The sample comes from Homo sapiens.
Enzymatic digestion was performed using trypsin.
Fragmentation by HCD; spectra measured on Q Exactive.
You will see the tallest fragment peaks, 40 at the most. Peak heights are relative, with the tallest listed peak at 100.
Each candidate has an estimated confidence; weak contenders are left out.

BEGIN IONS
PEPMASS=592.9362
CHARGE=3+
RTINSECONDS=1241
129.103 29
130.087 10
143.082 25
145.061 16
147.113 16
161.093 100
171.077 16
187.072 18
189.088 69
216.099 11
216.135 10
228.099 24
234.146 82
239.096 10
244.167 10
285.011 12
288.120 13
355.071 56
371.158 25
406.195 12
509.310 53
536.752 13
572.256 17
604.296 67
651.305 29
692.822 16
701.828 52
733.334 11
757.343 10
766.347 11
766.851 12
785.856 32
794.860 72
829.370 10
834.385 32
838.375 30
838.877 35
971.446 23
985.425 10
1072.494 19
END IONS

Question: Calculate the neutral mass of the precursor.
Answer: The value is 1775.787 Da, the product of (m/z − 1.00728) and 3.

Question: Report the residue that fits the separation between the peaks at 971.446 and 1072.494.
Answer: For a gap of 101.048, the match is threonine (T), with residue mass 101.048.

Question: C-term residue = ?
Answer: Lysine, written K.

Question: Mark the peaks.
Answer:
mz,ion
147.11,y1 +K
234.15,y2 +S
406.20,y4 +GD
604.30,y6 +PT
733.33,y7 +E
834.39,y8 +T
971.45,y9 +H
1072.49,y10 +T
536.75,y10++
651.31,y12++ +TQ
701.83,y13++ +T
766.35,y14++ +E
794.86,y15++ +G
838.38,y16++ +S
189.09,b2 +TS
129.10,y1-H2O
130.09,y1-NH3
216.14,y2-H2O
692.82,y13-H2O++
757.34,y14-H2O++
785.86,y15-H2O++
829.37,y16-H2O++
171.08,b2-H2O
228.10,b3-H2O
161.09,a2
145.06,int. SG
187.07,int. GE
288.12,int. GET
371.16,int. PTGD
766.85,y14++ isotope
838.88,y16++ isotope

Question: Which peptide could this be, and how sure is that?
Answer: TSGETTQTHTEPTGDSK
Confidence: very high